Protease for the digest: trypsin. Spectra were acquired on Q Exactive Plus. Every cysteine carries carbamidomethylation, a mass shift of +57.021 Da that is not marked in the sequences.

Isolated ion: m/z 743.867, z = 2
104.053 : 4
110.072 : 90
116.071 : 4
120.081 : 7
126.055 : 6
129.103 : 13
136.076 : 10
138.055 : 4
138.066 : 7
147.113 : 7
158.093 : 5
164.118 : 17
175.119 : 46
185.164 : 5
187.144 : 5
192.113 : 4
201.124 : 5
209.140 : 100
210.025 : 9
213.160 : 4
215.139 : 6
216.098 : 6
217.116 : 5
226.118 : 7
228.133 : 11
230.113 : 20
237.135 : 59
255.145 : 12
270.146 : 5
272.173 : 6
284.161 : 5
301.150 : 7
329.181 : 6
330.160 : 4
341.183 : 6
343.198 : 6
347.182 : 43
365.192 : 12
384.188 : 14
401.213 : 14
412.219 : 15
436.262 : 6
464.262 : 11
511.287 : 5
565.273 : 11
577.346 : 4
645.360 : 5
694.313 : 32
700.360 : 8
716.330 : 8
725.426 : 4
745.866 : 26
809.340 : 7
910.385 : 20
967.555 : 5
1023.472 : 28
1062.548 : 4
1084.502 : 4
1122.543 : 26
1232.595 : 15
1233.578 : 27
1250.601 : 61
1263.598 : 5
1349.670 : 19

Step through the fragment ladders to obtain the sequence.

The 2+ precursor at m/z 743.867 corresponds to a neutral mass of 1485.719 Da.

y series | from C-terminus | start H2O + H+ (19.018):
y1 175.119: +156.101 = R
y? 565.273: +390.154 = an unread stretch
y? 694.313: +129.040 = E
y? 809.340: +115.027 = D
y? 910.385: +101.045 = T
y? 1023.472: +113.087 = L/I
y? 1122.543: +99.071 = V
y? 1250.601: +128.058 = Q
y? 1349.670: +99.069 = V
MH+ - last y ion: 137.06 = H

The b ions, taken from the N-terminus, build up from a proton (1.007):
b2 237.135: +236.128 = a mass that would fit H + V
b3 365.192: +128.057 = Q
b4 464.262: +99.070 = V
b5 577.346: +113.084 = L/I

Combined: HVQVLTDE[gap 390.154]R. These steps give only the mass of each gap. I and L are not distinguished.

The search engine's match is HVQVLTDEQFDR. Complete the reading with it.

390.154: QFD, 390.154 by calculation
The peptide's calculated mass is 1485.721 Da.

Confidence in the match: confident, 99%
Interpreted peaks: {"H immonium": 110.072, "F immonium": 120.081, "y1-NH3+": 158.093, "y1+": 175.119, "int VL-CO": 185.164, "int LT-CO": 187.144, "a2+": 209.140, "int VL": 213.160, "int LT": 215.139, "int VQ": 228.133, "b2+": 237.135, "b3-H2O+": 347.182, "b3+": 365.192, "b4+": 464.262, "y4+": 565.273, "b5+": 577.346, "y5+": 694.313, "y6+": 809.340, "y7+": 910.385, "y8+": 1023.472, "y9+": 1122.543, "y10-H2O+": 1232.595, "y10-NH3+": 1233.578, "y10+": 1250.601, "y11+": 1349.670}